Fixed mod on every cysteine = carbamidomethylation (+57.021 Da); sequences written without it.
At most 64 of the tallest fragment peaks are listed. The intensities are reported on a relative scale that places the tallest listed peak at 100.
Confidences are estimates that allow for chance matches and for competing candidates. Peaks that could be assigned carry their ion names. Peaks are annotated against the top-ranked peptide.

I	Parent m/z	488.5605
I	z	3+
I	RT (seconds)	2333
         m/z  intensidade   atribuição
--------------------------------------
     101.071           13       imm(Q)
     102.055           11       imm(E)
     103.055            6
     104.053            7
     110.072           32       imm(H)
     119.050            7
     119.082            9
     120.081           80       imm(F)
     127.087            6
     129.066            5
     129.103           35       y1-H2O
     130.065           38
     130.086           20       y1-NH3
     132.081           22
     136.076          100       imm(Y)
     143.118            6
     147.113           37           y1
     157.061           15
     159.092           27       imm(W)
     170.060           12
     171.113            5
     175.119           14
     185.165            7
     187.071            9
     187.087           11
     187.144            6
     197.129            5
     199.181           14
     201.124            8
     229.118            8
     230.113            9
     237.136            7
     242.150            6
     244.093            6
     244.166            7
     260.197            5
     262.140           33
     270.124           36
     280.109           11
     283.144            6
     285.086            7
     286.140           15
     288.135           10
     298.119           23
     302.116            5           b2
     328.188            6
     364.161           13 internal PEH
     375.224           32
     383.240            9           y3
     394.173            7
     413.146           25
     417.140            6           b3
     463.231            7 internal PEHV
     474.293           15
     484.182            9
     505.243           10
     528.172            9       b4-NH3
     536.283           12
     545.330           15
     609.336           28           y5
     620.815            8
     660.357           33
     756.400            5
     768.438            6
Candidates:
* WDDQFYPEHVK | 99%
Mods: none

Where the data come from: Digestion was done with trypsin. The technique used to fragment the peptides was HCD.